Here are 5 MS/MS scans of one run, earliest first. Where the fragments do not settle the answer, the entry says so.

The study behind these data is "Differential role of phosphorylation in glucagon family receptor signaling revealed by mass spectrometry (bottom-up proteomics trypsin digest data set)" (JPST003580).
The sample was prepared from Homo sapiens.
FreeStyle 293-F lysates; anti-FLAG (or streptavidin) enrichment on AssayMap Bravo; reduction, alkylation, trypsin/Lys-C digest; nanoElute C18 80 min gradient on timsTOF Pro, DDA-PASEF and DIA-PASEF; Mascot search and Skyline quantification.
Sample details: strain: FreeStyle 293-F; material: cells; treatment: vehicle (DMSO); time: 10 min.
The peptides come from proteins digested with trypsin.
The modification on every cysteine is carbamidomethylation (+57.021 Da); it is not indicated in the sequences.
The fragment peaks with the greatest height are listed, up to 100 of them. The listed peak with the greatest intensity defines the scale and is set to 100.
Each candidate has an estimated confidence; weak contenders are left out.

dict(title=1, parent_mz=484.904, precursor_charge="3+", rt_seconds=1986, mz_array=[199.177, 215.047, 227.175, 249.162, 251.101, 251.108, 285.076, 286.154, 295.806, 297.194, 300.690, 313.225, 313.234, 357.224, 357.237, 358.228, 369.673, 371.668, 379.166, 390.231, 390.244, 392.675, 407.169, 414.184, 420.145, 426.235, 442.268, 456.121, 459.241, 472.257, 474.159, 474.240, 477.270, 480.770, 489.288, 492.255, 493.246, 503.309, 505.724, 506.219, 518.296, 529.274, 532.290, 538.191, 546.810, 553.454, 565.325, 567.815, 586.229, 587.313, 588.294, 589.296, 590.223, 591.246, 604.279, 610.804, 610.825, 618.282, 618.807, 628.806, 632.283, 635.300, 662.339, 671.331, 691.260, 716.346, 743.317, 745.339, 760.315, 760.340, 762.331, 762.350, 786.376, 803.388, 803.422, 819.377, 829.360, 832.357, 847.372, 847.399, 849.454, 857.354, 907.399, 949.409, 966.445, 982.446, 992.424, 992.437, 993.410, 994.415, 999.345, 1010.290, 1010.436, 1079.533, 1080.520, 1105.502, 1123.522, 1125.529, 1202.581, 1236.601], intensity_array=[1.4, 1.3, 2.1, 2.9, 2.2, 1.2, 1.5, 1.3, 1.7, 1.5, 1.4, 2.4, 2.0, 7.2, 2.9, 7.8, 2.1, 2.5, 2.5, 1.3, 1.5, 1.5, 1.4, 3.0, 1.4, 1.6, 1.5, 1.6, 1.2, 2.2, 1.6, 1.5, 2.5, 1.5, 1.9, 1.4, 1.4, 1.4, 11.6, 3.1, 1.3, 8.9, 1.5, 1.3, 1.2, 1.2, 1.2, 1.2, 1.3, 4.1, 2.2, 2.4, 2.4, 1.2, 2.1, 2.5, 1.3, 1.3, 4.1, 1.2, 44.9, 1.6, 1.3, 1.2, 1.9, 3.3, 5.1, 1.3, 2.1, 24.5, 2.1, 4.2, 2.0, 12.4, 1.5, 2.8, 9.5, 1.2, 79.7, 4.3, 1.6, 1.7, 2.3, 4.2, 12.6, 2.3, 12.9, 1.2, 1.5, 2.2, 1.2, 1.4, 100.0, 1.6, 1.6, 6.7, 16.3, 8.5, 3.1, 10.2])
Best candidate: no reliable match
Neutral mass: 1451.690 Da

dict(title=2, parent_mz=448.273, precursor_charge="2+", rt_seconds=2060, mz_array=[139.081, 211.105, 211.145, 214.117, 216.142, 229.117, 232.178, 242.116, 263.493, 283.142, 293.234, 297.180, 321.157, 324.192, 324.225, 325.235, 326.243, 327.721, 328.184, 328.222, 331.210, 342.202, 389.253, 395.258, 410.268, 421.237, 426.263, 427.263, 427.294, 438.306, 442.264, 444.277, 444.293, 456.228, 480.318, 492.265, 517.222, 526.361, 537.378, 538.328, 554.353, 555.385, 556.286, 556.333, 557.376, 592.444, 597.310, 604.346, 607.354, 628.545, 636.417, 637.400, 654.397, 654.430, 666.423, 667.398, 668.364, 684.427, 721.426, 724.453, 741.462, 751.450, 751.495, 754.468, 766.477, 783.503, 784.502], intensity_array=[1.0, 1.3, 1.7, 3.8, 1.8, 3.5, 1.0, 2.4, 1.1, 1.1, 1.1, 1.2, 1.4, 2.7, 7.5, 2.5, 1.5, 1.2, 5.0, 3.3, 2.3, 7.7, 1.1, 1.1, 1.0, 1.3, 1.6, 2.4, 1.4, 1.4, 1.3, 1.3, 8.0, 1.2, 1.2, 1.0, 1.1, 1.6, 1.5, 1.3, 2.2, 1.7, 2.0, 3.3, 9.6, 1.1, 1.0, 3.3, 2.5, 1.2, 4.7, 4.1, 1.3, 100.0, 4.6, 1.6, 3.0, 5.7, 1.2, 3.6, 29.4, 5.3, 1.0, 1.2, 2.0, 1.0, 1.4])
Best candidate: (pyro)-QVQLLGVR
ID confidence: strong
Monoisotopic mass: 894.5287 Da
Intensity explained: 11%
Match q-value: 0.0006
Neutral mass: 894.531 Da
Stretches of unproven order: G6-V7
Fragment assignments: 557.38: y5 | 444.29: y4 | 604.35: b6-H2O | 427.26: y4-NH3 | 331.21: y3 | 321.16: b3-H2O | 784.50: y7 | 211.11: b2 | 721.43: b7

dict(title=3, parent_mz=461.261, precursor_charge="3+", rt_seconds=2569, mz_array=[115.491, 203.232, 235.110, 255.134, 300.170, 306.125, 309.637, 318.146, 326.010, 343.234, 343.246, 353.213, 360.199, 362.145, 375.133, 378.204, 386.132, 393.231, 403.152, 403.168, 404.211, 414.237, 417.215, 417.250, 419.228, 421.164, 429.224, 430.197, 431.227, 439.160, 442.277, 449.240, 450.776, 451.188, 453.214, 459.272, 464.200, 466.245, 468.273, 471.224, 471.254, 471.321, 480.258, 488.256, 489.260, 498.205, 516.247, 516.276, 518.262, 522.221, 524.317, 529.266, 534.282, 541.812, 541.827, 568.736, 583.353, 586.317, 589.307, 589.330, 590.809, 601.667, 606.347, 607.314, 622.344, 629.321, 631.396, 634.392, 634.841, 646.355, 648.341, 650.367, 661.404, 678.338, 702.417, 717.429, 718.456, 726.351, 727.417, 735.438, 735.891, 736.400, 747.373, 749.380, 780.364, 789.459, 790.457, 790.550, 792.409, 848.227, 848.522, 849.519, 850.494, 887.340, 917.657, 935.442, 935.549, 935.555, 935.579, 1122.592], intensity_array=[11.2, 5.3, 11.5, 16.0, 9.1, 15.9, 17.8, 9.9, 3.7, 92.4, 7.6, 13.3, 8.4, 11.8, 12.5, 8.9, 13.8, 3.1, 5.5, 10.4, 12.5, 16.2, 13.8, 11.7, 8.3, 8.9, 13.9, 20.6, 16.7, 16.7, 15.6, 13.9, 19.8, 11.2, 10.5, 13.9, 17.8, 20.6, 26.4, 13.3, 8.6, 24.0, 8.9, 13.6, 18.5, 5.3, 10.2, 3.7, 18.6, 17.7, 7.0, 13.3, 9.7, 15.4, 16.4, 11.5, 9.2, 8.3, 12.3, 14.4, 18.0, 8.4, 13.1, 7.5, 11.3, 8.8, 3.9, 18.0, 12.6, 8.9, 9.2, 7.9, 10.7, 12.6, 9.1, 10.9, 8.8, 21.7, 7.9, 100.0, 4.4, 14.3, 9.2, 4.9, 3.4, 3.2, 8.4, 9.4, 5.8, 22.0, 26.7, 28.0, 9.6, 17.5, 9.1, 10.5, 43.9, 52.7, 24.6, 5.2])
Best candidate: LWHGKIISENKG
ID confidence: very weak
Neutral mass: 1380.761 Da
Fragment assignments: 735.44: b6 | 935.55: b8 | 849.52: b7 iso1 | 848.52: b7 | 468.27: b8++ | 430.20: y4-NH3 | 459.27: b8-H2O++ | 634.84: y11++ | 622.34: b5 | 717.43: b6-H2O | 516.25: y5-H2O | 300.17: b2 | 629.32: y6-H2O

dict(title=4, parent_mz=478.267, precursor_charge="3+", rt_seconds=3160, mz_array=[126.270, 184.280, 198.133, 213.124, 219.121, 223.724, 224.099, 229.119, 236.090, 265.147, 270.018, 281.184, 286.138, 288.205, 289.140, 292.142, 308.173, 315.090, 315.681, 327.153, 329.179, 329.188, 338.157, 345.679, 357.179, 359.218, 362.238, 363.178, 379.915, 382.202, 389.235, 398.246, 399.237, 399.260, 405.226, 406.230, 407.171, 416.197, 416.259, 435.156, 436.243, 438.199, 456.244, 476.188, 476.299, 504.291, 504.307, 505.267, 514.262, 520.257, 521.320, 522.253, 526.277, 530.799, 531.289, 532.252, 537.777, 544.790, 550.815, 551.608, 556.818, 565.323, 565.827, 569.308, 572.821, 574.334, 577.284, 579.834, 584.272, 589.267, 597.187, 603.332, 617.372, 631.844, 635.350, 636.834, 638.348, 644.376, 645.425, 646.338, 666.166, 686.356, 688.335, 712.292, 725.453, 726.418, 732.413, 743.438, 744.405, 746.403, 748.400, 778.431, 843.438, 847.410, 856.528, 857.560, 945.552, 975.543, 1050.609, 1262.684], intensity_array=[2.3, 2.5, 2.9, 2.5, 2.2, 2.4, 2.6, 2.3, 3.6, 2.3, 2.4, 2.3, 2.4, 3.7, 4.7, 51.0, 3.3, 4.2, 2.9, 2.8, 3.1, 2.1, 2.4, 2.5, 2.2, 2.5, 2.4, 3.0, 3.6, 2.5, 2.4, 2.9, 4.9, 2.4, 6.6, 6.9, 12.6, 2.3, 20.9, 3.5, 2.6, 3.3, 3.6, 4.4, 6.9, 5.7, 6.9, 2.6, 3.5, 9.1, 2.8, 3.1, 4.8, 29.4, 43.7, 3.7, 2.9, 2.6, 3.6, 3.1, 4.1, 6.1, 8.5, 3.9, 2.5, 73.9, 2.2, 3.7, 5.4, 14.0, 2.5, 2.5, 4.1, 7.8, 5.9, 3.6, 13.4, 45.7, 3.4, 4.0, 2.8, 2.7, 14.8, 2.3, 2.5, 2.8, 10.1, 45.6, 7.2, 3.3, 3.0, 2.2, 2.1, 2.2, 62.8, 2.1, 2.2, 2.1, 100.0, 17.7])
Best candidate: not identified
Neutral mass: 1431.779 Da

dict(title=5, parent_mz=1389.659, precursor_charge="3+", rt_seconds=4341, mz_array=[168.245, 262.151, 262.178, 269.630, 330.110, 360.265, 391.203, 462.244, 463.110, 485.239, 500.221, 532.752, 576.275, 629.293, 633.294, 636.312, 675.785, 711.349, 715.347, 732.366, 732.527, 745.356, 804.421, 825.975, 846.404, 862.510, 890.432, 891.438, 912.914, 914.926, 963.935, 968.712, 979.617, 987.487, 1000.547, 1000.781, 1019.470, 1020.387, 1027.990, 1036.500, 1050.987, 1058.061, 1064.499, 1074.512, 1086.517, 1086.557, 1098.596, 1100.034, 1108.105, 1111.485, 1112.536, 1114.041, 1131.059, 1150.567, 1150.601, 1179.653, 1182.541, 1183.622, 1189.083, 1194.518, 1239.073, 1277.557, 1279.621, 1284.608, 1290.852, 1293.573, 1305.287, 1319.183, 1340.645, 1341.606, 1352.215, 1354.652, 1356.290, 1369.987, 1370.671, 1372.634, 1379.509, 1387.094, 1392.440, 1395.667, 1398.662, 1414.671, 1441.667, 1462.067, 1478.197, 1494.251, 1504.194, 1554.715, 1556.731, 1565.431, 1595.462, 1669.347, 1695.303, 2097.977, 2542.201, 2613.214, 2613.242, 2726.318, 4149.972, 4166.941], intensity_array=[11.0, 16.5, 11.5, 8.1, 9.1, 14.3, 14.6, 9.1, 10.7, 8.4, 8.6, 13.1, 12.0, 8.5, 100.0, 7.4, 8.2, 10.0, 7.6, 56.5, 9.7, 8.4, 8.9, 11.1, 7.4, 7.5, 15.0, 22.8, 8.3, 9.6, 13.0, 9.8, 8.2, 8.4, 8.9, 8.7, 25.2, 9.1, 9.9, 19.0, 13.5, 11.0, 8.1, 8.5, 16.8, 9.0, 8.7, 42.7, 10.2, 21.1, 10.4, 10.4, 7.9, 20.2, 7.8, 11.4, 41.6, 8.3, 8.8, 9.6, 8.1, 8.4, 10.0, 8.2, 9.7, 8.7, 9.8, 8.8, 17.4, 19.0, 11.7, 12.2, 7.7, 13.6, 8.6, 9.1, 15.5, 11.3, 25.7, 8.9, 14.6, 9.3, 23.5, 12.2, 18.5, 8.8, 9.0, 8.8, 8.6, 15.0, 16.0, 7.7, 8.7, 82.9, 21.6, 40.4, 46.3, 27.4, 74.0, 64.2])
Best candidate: no peptide assigned
Neutral mass: 4165.955 Da